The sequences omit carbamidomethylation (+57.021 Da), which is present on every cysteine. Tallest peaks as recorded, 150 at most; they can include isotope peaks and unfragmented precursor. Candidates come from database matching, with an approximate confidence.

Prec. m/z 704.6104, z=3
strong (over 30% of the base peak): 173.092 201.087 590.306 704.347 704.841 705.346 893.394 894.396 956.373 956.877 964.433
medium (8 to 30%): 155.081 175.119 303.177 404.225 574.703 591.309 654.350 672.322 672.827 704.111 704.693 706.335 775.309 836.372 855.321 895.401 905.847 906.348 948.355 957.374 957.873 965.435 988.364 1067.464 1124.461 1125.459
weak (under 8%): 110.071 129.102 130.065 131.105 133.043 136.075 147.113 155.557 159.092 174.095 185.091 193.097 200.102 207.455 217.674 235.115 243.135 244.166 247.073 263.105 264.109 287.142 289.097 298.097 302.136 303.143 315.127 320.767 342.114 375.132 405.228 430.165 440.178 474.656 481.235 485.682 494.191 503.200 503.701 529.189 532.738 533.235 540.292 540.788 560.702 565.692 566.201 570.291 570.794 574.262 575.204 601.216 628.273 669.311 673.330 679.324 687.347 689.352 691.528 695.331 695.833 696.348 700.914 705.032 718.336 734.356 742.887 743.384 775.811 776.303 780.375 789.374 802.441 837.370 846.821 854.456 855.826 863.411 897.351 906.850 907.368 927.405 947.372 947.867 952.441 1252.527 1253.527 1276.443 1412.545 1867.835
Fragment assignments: 175.119 [y1], 303.177 [y3], 404.225 [y4], 590.306 [y5], 836.372 [y7], 893.394 [y8], 964.433 [y9], 1124.461 [y10], 1252.527 [y11], 1412.545 [y12], 775.309 [y13^2], 855.321 [y14^2], 905.847 [y15^2], 956.373 [y16^2], 201.087 [b2], 302.136 [b3], 988.364 [b8], 574.703 [b9^2], 1276.443 [b11], 287.142 [y5-NH3^2], 947.372 [y16-H2O^2], 485.682 [b8-H2O^2], 565.692 [b9-H2O^2], 601.216 [b10-H2O^2], 173.092 [a2], 247.073 [internal MD], 289.097 [internal CQ], 298.097 [internal CH], 375.132 [internal AGMD], 110.071 [imm. H], 133.043 [imm. C(cam)], 159.092 [imm. W], 174.095 [a2 iso1], 405.228 [y4 iso1], 575.204 [b9^2 iso1], 591.309 [y5 iso1], 775.811 [y13^2 iso1], 837.370 [y7 iso1], 855.826 [y14^2 iso1], 894.396 [y8 iso1], 895.401 [y8 iso2], 906.348 [y15^2 iso1], 906.850 [y15^2 iso2], 947.867 [y16-H2O^2 iso1], 956.877 [y16^2 iso1], 957.374 [y16^2 iso2], 957.873 [y16^2 iso3], 965.435 [y9 iso1], 1125.459 [y10 iso1], 1253.527 [y11 iso1]
Candidate sequences: {"AETTCHCQCAGMDWTGAR": 0.99}
Modifications: only the fixed ones
Calculated monoisotopic mass: 2110.8077 Da
Share of listed intensity explained: 54%
Cleavages seen: 14 of 17
Protein: Resistin (RETN, Q9HD89)
Position in protein: 85-102
Measured neutral mass: 2110.809 Da

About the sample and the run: The analysed material came from Homo sapiens. Experimental condition: strain: IM-9; material: cells; genotype: overexpression of HA-PTTG1; treatment: anti-HA immunoprecipitation (bait HA-PTTG1); extract: anti-HA agarose immunoprecipitate, SDS-PAGE gel bands. The digest was prepared with trypsin. The instrument was LTQ Orbitrap, and the fragmentation method was HCD.